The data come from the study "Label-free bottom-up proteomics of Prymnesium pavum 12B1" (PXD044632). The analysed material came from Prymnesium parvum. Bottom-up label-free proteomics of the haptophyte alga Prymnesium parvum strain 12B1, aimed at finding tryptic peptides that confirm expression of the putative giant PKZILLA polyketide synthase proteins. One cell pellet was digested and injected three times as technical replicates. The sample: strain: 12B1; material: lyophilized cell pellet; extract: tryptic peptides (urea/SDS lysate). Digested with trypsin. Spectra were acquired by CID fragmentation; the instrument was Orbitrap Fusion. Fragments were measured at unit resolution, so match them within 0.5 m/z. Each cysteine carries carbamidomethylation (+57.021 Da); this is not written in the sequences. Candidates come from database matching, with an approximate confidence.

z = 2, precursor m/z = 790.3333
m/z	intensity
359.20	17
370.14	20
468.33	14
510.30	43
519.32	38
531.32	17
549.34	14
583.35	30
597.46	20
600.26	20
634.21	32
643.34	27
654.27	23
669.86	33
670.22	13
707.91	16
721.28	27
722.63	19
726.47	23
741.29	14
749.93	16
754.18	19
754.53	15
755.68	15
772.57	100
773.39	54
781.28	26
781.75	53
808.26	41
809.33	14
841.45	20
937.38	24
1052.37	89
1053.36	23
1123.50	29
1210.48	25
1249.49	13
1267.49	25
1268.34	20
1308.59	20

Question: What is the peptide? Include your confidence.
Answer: LGAAGSADESSDCSPR
ID confidence: firm, 99%
Other candidates: none

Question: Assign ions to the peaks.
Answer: 359.20 = y3, 519.32 = y4, 634.21 = y5, 721.28 = y6, 808.26 = y7, 937.38 = y8, 1052.37 = y9, 1123.50 = y10, 1210.48 = y11, 1267.49 = y12, 669.86 = y13²⁺, 370.14 = b5, 643.34 = b8, 1308.59 = b14, 1249.49 = y12-H2O, 510.30 = b7-H2O, 841.45 = b10-H2O, 781.75 = p-H2O²⁺, 809.33 = y7 13C, 1053.36 = y9 13C, 1268.34 = y12 13C

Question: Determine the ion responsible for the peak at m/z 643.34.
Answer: The identity of the m/z 643.34 peak is b8: the first 8 residues (LGAAGSAD), charge 1+.

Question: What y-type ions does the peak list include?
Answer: y3, y4, y5, y6, y7, y8, y9, y10, y11, y12 and y13.

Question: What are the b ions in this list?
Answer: b5, b8 and b14.

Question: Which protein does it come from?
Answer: Nucleotide-diphospho-sugar transferase domain-containing protein (AB1Y20_022813, A0AB34JBY7), residues 95 to 110.